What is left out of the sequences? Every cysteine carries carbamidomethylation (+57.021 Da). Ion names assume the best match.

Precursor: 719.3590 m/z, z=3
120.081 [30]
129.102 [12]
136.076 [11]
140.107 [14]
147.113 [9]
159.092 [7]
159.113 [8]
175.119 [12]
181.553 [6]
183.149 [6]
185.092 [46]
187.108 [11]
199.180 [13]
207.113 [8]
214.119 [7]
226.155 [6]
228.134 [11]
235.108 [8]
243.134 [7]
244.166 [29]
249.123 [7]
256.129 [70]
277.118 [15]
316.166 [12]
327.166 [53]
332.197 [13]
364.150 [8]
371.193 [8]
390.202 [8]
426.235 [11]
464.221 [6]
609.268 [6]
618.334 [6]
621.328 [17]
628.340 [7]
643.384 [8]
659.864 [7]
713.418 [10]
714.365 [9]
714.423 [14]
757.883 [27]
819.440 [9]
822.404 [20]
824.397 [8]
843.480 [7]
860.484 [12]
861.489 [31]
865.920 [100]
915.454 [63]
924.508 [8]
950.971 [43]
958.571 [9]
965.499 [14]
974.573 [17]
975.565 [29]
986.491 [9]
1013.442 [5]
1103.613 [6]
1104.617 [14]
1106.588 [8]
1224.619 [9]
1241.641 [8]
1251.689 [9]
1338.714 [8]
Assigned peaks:
| m/z | ion |
|---|---|
| 865.920 | y14^2 |
| 256.129 | b3 |
| 915.454 | y15^2 |
| 327.166 | b4 |
| 185.092 | b2 |
| 950.971 | y16^2 |
| 757.883 | y12^2 |
| 822.404 | y13^2 |
| 621.328 | y10^2 |
| 175.119 | y1 |
| 426.235 | b5 |
| 228.134 | a3 |
| 187.108 | int(VS) |
| 1224.619 | y10-17 |
| 714.365 | y11^2 |
| 986.491 | y17^2 |
| 1241.641 | y10 |
| 159.113 | int(VS-28) |
| 243.134 | int(EL) |
| 214.119 | int(AAA) |
| 159.092 | imm(W) |
Candidate sequences:
1. (ac)-AAAAVSESWPELELAERER: 99%
Calculated monoisotopic mass: 2155.0546 Da
Error: +0.3 ppm
Share of listed intensity explained: 53%
Backbone bonds with an ion: 9 of 18
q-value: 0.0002
Order not shown by the fragments: A1-A2, P10-E18

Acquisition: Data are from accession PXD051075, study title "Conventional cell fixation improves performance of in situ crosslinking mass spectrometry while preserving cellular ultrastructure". The study's record names Escherichia coli and Homo sapiens. The sample: strain: A549; material: cells; treatment: no fixation; dose: 1 mM labeling reagent; time: 30 min labeling; medium: Ham's F-12K with 10% FBS. Enzyme used for proteolysis: trypsin. Data were collected with HCD fragmentation on Orbitrap Eclipse.